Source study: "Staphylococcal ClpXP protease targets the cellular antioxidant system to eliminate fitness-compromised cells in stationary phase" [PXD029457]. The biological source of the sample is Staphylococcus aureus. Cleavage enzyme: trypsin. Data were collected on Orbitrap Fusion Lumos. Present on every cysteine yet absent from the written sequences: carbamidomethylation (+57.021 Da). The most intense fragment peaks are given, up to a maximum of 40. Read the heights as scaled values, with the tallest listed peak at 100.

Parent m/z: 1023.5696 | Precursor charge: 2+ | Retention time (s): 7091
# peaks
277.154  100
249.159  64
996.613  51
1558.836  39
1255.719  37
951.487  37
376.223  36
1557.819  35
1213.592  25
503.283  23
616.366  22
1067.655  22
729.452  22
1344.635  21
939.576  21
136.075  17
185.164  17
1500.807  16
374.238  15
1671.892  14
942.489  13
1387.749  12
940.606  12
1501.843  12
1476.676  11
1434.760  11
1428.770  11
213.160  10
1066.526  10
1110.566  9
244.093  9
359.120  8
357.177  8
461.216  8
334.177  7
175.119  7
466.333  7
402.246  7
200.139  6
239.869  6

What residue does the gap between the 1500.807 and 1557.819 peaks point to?
Between the peaks lies a gap of 57.012, matching glycine (G), for which the residue mass is 57.021.

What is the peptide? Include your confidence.
YIVLGGGMSTAGPILIENIK, probability 99%

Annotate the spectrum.
mz,ion
136.075,Y immonium
185.164,internal IV-CO
213.160,internal IV
244.093,internal EN
249.159,a2
277.154,b2
357.177,internal IEN
374.238,y3
376.223,b3
503.283,y4
616.366,y5
729.452,y6
939.576,y8
996.613,y9
1067.655,y10
1255.719,y12
1500.807,y15
1557.819,y16

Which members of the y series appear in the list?
y3, y4, y5, y6, y8, y9, y10, y12, y15 and y16.

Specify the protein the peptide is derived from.
Glucokinase (glcK, A0A2S6DT44), residues 263 to 282; it is shared, with other genes numbering 2.

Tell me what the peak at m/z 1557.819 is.
m/z 1557.819 is assigned as y16, that is, the last 16 residues (GGGMSTAGPILIENIK), charge 1+.